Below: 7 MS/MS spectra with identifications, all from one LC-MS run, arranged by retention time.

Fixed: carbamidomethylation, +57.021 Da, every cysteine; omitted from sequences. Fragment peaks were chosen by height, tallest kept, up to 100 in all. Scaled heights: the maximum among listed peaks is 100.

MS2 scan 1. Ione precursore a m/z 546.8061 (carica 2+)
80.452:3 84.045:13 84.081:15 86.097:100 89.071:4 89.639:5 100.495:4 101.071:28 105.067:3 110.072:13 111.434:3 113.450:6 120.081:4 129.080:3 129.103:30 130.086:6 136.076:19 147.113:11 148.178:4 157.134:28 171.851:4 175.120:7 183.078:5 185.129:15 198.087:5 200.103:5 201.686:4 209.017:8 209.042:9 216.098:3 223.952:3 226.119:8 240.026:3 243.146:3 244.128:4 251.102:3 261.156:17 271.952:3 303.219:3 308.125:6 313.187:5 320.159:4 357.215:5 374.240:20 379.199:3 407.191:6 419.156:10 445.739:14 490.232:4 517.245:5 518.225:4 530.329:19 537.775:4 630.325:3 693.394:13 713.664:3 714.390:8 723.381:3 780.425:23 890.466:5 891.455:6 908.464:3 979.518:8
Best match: IAQSYGVLNK [99%]
PTMs: none | Error: +0.1 ppm | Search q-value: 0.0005
Assigned peaks: y1 = 147.113 | y2 = 261.156 | y3 = 374.240 | y5 = 530.329 | y6 = 693.394 | y7 = 780.425 | y9 = 979.518 | b2 = 185.129 | b3 = 313.187 | y1-H2O = 129.103 | y1-NH3 = 130.086 | y2-H2O = 243.146 | y2-NH3 = 244.128 | y3-NH3 = 357.215 | y8-H2O = 890.466 | y8-NH3 = 891.455 | y8-H2O 2+ = 445.739 | a2 = 157.134 | int(QS-H2O) = 198.087 | int(AQ) = 200.103 | int(QS) = 216.098 | int(SY) = 251.102 | int(SYG) = 308.125 | int(YGV) = 320.159 | int(SYGV) = 407.191 | Q-NH3 immonium = 84.045 | K-NH3 immonium = 84.081 | L/I immonium = 86.097 | Q immonium = 101.071 | Y immonium = 136.076

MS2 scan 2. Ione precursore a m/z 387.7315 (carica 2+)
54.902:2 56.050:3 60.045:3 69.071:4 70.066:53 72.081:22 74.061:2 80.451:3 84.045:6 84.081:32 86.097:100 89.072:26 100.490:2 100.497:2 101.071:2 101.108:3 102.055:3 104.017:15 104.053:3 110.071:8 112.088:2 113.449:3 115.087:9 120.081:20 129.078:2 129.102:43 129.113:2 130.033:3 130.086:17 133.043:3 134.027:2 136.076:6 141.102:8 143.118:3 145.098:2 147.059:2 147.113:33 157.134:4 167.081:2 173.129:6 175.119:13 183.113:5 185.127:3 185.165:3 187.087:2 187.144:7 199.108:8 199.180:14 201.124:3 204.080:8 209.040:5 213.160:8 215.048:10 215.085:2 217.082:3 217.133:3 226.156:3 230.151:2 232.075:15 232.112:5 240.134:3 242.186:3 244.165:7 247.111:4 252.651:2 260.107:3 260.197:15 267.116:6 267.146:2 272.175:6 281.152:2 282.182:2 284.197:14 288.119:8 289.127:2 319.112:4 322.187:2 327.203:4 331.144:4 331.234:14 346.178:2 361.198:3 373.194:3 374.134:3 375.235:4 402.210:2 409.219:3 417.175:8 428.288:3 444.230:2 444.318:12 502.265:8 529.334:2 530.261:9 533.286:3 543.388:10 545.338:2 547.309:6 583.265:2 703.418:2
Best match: ACVLALK [99%]
PTMs: only the fixed ones | Error: +1.9 ppm | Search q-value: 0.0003
Assigned peaks: y1 = 147.113 | y2 = 260.197 | y3 = 331.234 | y4 = 444.318 | y5 = 543.388 | y6 = 703.418 | b2 = 232.075 | b3 = 331.144 | b4 = 444.230 | y1-H2O = 129.102 | y1-NH3 = 130.086 | y2-H2O = 242.186 | a2 = 204.080 | int(VLA) = 284.197 | V immonium = 72.081 | K-NH3 immonium = 84.081 | L/I immonium = 86.097 | K immonium = 101.108 | C(cam) immonium = 133.043

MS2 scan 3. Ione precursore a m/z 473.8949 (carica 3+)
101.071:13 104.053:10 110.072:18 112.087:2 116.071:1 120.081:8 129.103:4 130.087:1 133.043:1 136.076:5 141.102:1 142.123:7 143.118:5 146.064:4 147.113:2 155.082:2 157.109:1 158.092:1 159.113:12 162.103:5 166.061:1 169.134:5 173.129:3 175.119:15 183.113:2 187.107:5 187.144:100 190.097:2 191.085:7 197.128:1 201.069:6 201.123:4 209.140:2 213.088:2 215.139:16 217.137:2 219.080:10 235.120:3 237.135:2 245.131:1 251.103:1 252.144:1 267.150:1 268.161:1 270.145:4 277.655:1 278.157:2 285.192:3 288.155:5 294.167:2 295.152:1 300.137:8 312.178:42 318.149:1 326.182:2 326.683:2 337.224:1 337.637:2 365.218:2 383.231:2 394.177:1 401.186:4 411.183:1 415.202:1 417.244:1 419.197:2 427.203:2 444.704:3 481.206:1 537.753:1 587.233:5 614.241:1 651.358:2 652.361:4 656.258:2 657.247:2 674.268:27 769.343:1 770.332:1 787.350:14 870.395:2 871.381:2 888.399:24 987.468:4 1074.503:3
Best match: TIMSVTLSCDHR [99%]
PTMs: only the fixed ones | Error: -1.2 ppm | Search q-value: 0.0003
Assigned peaks: y1 = 175.119 | y2 = 312.178 | y3 = 427.203 | y4 = 587.233 | y5 = 674.268 | y5 2+ = 337.637 | y6 = 787.350 | y6 2+ = 394.177 | y7 = 888.399 | y7 2+ = 444.704 | y8 = 987.468 | y9 = 1074.503 | y9 2+ = 537.753 | b2 = 215.139 | y1-H2O = 157.109 | y1-NH3 = 158.092 | y2-H2O = 294.167 | y2-NH3 = 295.152 | y5-H2O = 656.258 | y5-NH3 = 657.247 | y6-H2O = 769.343 | y6-NH3 = 770.332 | y7-H2O = 870.395 | y7-NH3 = 871.381 | b2-H2O = 197.128 | b4-H2O = 415.202 | a2 = 187.144 | int(SV-CO) = 159.113 | int(VT-CO) = 173.129 | int(VT-H2O) = 183.113 | int(SV) = 187.107 | int(MS-CO) = 191.085 | int(MS-H2O) = 201.069 | int(VT) = 201.123 | int(IM-CO) = 217.137 | int(MS) = 219.080 | int(IM) = 245.131 | int(SVT-H2O) = 270.145 | int(SVT) = 288.155 | int(MSV-H2O) = 300.137 | int(MSV) = 318.149 | int(MSVT) = 419.197 | M immonium = 104.053 | H immonium = 110.072 | R-NH3 immonium = 112.087 | C(cam) immonium = 133.043

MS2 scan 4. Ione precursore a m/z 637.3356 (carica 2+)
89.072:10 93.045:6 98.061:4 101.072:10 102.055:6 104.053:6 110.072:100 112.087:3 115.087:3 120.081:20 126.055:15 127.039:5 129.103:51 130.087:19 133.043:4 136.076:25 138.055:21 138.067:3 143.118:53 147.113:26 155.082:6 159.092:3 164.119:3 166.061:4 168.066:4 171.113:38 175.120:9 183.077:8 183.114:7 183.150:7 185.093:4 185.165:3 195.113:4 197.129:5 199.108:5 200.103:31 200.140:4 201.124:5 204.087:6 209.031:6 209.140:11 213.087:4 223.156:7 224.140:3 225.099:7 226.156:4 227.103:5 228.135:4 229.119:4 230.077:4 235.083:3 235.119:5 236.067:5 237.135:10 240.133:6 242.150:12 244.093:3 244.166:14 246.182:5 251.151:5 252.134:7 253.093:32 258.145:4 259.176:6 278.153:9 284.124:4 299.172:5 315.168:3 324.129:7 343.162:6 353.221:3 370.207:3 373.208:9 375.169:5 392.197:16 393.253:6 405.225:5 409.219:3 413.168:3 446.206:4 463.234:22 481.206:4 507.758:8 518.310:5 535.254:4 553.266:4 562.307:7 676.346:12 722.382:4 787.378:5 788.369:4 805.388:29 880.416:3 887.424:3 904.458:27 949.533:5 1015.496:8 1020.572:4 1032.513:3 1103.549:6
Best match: GIAQVENVANMK [90%]
PTMs: none | Error: +5.5 ppm | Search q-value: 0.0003
Assigned peaks: y1 = 147.113 | y2 = 278.153 | y3 = 392.197 | y4 = 463.234 | y5 = 562.307 | y6 = 676.346 | y7 = 805.388 | y8 = 904.458 | y9 = 1032.513 | y10 = 1103.549 | b2 = 171.113 | b3 = 242.150 | b4 = 370.207 | y1-H2O = 129.103 | y1-NH3 = 130.087 | y3-NH3 = 375.169 | y4-NH3 = 446.206 | y7-H2O = 787.378 | y7-NH3 = 788.369 | y8-NH3 = 887.424 | y9-NH3 = 1015.496 | y9-H2O 2+ = 507.758 | b3-H2O = 224.140 | a2 = 143.118 | int(AQV) = 299.172 | int(VEN) = 343.162 | Q immonium = 101.072 | E immonium = 102.055 | M immonium = 104.053

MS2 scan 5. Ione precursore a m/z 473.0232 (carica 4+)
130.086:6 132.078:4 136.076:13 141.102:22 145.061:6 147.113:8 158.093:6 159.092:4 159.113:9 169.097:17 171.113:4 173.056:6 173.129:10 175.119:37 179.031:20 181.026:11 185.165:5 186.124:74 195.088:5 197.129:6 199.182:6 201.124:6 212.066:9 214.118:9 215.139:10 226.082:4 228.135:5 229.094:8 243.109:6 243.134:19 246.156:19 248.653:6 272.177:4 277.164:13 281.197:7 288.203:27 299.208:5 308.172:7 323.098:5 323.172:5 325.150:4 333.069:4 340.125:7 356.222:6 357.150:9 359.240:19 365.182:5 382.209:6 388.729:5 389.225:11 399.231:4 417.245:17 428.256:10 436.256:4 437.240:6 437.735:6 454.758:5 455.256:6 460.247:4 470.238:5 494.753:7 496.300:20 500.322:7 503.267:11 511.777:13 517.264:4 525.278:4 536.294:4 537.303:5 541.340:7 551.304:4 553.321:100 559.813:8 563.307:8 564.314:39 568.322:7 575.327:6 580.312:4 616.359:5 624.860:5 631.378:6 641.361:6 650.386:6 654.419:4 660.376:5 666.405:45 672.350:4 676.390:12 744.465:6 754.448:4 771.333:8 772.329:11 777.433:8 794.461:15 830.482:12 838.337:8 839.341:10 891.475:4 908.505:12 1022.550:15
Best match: NVGKLELLNNQIGHIAR [99%]
PTMs: none | Error: -0.3 ppm | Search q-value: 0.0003
Assigned peaks: y1 = 175.119 | y2 = 246.156 | y3 = 359.240 | y4 = 496.300 | y4 2+ = 248.653 | y5 = 553.321 | y5 2+ = 277.164 | y6 = 666.405 | y7 = 794.461 | y8 = 908.505 | y8 2+ = 454.758 | y9 = 1022.550 | y9 2+ = 511.777 | y10 2+ = 568.322 | y11 2+ = 624.860 | b2 = 214.118 | b4 = 399.231 | b6 = 641.361 | b7 = 754.448 | y1-NH3 = 158.093 | y5-NH3 = 536.294 | y7-NH3 = 777.433 | y7-NH3 2+ = 389.225 | y8-NH3 = 891.475 | y9-NH3 2+ = 503.267 | y10-NH3 2+ = 559.813 | b4-NH3 = 382.209 | b12-NH3 2+ = 660.376 | a2 = 186.124 | int(IG) = 171.113 | int(GH) = 195.088 | int(LE-CO) = 215.139 | int(LN) = 228.135 | int(NN) = 229.094 | int(NQ) = 243.109 | int(LE) = 243.134 | int(GKL) = 299.208 | int(IGH) = 308.172 | int(NNQ) = 357.150 | int(LNNQ) = 470.238

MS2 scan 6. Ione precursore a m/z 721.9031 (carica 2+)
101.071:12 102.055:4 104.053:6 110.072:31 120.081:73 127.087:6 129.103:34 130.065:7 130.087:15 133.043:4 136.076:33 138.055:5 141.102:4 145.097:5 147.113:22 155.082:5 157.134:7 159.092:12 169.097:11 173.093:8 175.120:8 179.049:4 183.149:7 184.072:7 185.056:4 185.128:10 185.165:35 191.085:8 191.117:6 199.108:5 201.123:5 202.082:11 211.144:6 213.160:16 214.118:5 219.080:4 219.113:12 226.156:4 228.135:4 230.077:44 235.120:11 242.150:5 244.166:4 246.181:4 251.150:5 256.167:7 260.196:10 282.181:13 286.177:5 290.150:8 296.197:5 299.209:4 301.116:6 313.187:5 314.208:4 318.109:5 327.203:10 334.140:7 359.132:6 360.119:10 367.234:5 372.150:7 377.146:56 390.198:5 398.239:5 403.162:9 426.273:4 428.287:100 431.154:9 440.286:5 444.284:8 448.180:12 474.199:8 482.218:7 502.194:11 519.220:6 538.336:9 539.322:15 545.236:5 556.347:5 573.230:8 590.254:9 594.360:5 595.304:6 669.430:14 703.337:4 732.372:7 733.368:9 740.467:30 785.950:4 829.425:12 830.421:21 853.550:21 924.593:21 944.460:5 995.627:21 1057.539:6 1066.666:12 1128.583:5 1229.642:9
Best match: NDFAAAIALQPALK [99%]
PTMs: none | Error: -0.9 ppm | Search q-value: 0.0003
Assigned peaks: y1 = 147.113 | y2 = 260.196 | y4 = 428.287 | y5 = 556.347 | y6 = 669.430 | y7 = 740.467 | y8 = 853.550 | y9 = 924.593 | y10 = 995.627 | y11 = 1066.666 | b2 = 230.077 | b3 = 377.146 | b4 = 448.180 | b5 = 519.220 | b6 = 590.254 | b7 = 703.337 | y1-H2O = 129.103 | y1-NH3 = 130.087 | y3-NH3 = 314.208 | y5-NH3 = 539.322 | b3-H2O = 359.132 | b3-NH3 = 360.119 | b4-NH3 = 431.154 | b5-NH3 = 502.194 | b6-NH3 = 573.230 | a2 = 202.082 | int(PA-CO) = 141.102 | int(AI-CO) = 157.134 | int(PA) = 169.097 | int(AI) = 185.128 | int(FA-CO) = 191.117 | int(AAA) = 214.118 | int(FA) = 219.113 | int(LQ) = 242.150 | int(AAI) = 256.167 | int(PAL) = 282.181 | int(FAA) = 290.150 | int(ALQ) = 313.187 | int(AAAI) = 327.203 | int(DFA) = 334.140 | int(IALQ) = 426.273 | Q immonium = 101.071 | F immonium = 120.081

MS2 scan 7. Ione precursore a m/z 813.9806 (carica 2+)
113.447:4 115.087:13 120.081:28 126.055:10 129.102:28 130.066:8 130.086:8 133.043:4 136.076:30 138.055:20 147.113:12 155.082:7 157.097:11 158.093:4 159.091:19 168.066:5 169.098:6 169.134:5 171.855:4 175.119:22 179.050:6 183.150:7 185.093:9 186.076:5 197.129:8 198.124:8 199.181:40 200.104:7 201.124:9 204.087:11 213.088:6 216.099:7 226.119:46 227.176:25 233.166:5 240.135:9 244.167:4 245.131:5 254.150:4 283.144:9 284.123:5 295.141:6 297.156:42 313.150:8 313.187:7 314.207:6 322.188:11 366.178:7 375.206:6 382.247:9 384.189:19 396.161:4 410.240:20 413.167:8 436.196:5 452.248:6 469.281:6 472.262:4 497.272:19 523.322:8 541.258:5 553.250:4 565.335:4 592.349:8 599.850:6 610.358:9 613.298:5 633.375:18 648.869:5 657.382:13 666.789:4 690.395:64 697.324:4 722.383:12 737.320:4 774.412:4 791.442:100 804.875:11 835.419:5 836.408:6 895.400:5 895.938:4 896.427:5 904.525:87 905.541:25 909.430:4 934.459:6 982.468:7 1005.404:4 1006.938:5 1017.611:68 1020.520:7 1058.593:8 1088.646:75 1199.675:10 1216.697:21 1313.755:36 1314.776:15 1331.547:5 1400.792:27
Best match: LISPQALLTGPTLFR [99%]
PTMs: none | Error: -2.4 ppm | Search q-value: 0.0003
Assigned peaks: y1 = 175.119 | y2 = 322.188 | y5 = 633.375 | y6 = 690.395 | y7 = 791.442 | y8 = 904.525 | y9 = 1017.611 | y10 = 1088.646 | y11 = 1216.697 | y12 = 1313.755 | y12 2+ = 657.382 | y13 = 1400.792 | b2 = 227.176 | b3 = 314.207 | b6 = 610.358 | y1-NH3 = 158.093 | y7-NH3 = 774.412 | y11-NH3 = 1199.675 | y11-H2O 2+ = 599.850 | y12-NH3 2+ = 648.869 | b6-H2O = 592.349 | a2 = 199.181 | int(GP) = 155.082 | int(SP-CO) = 157.097 | int(SP) = 185.093 | int(PQ-CO) = 198.124 | int(QA) = 200.104 | int(IS) = 201.124 | int(PQ) = 226.119 | int(SPQ-H2O) = 295.141 | int(PQA) = 297.156 | int(SPQ) = 313.150 | int(QAL) = 313.187 | int(SPQA) = 384.189 | int(PQAL) = 410.240 | int(PQALL) = 523.322 | F immonium = 120.081

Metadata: Sample: Trichuris suis. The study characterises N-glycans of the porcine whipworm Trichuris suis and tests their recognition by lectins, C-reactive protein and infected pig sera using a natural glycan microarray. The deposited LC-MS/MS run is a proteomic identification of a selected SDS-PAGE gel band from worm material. SDS-PAGE band excised, reduced, alkylated, in-gel trypsin digestion; nano-LC on Acclaim PepMap C18 (25 cm) with acetonitrile/formic acid gradient; Q Exactive HF Orbitrap, positive mode, top-10 HCD data-dependent acquisition. Digestion was done with trypsin.